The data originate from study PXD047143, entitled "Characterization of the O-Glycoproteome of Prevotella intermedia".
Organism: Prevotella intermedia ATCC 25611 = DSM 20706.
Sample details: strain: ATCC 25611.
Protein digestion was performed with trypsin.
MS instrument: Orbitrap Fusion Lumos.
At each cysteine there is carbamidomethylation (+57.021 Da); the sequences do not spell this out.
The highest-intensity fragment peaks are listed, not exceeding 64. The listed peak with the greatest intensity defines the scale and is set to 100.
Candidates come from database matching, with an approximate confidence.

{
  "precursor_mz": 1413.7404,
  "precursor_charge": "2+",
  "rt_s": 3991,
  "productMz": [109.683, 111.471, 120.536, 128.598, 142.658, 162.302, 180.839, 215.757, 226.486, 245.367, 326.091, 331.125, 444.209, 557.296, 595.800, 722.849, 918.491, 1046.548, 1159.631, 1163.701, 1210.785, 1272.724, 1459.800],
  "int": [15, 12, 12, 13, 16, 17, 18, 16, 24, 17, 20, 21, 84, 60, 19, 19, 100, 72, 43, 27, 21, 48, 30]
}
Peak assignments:
  918.491 y8
  1046.548 y9 +Q
  1159.631 y10 +L
  1272.724 y11 +L
  444.209 b4
  557.296 b5 +L
  331.125 SNE internal
Candidate: ISNELIPIEEETWLLQPIAVTMMR (0.90)
Modifications: none
Calculated monoisotopic mass: 2825.4707 Da
Error: -1.6 ppm
Matched intensity: 59%
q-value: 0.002
Precursor neutral mass: 2825.466 Da
Stretches of unproven order: I1-E4, I6-W13, P17-R24